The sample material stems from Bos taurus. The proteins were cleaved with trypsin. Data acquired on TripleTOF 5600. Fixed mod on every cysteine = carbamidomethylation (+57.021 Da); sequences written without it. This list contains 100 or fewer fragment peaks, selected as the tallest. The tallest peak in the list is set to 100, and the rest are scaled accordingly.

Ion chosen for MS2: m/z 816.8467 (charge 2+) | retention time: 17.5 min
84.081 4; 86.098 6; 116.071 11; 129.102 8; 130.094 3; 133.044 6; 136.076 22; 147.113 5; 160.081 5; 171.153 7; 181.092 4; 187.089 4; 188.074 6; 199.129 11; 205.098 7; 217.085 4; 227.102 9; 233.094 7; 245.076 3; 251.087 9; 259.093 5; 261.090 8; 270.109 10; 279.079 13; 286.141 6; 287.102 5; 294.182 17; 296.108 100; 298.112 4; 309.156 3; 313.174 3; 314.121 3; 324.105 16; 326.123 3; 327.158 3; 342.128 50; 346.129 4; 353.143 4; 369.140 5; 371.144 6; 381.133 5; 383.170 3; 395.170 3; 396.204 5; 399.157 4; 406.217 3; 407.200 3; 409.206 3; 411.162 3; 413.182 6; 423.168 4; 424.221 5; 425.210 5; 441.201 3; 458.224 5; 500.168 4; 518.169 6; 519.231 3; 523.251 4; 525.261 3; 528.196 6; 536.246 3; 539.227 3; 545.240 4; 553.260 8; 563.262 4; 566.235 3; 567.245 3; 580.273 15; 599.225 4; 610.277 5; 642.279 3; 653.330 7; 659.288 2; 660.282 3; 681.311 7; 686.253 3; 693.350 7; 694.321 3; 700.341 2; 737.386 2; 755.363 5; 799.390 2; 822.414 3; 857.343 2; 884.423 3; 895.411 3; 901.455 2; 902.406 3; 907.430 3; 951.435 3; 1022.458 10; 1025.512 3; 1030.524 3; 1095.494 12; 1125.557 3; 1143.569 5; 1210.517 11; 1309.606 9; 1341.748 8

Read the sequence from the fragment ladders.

From precursor m/z 816.8467 and charge 2+, the neutral mass comes to 1631.679 Da.

Series: y; read from: C-terminus; start: water plus a proton (19.018):
y1 147.113: +128.095 = K
y2 294.182: +147.069 = F
y3 409.206: +115.024 = D
y4 523.251: +114.045 = N
y5 580.273: +57.022 = G
y6 693.350: +113.077 = L/I
y8 951.435: +258.085 = maybe E + E
y10 1095.494: +144.059 = perhaps G + S (order unknown)
y11 1210.517: +115.023 = D
Delta mass, final y ion to intact peptide (MH+): 422.17 = a gap, left open

The b ladder begins at 1.007 (a proton) and is read from the N-terminus:
b2 324.105: +323.098 = perhaps C(+57.02) + Y (order unknown)
b3 423.168: +99.063 = V

So far the sequence reads <gap 323.098>VD<gap 144.059><gap 258.085>LGNDFK, with masses in place of the unread parts. Read L as L or I.

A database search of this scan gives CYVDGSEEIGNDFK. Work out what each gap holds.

- C[+57.0215]Y: calculated 323.094, observed 323.098
- GS: calculated 144.053, observed 144.059
- EE: calculated 258.085, observed 258.085
The whole peptide comes to 1631.677 Da, against 1631.679 measured.

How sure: almost certain
Peak identities: 84.081 [K-NH3 immonium] | 86.098 [L/I immonium] | 129.102 [y1-H2O] | 133.044 [a1] | 136.076 [Y immonium] | 147.113 [y1] | 294.182 [y2] | 296.108 [a2] | 324.105 [b2] | 395.170 [a3] | 409.206 [y3] | 423.168 [b3] | 523.251 [y4] | 580.273 [y5] | 693.350 [y6] | 822.414 [y7] | 951.435 [y8] | 1095.494 [y10] | 1210.517 [y11] | 1309.606 [y12]